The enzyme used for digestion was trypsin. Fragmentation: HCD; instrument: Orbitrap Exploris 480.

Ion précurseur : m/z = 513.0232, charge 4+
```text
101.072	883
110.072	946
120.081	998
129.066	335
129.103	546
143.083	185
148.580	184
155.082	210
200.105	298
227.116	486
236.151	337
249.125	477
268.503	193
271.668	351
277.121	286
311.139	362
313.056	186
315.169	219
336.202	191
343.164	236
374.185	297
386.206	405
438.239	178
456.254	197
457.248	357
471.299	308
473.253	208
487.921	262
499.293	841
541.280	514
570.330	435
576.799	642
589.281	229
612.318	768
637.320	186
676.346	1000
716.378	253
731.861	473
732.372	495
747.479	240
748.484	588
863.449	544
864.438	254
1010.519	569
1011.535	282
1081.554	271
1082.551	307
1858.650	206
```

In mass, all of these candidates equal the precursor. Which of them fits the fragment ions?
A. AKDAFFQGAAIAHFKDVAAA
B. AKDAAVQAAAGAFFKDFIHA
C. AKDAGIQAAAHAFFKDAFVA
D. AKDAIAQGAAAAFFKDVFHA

It's D: AKDAIAQGAAAAFFKDVFHA. Count of matched b and y ions: 3 for A, 6 for B, 4 for C and 15 for D.

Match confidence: very strong
Marked peaks: y13(2+) (676.346), imm. F (120.081), imm. H (110.072), imm. Q (101.072), b5 (499.293), y11(2+) (612.318), y10(2+) (576.799), y8 (1010.519), y7 (863.449), y9(2+) (541.280), y2 (227.116), y14-NH3(2+) (731.861), b6 (570.330), b4 (386.206), int GA (129.066), a5 (471.299), y9+i (1082.551), int AQ (200.105), y3 (374.185), y9 (1081.554), y6 (716.378), b3 (315.169), y4 (473.253), int AA (143.083)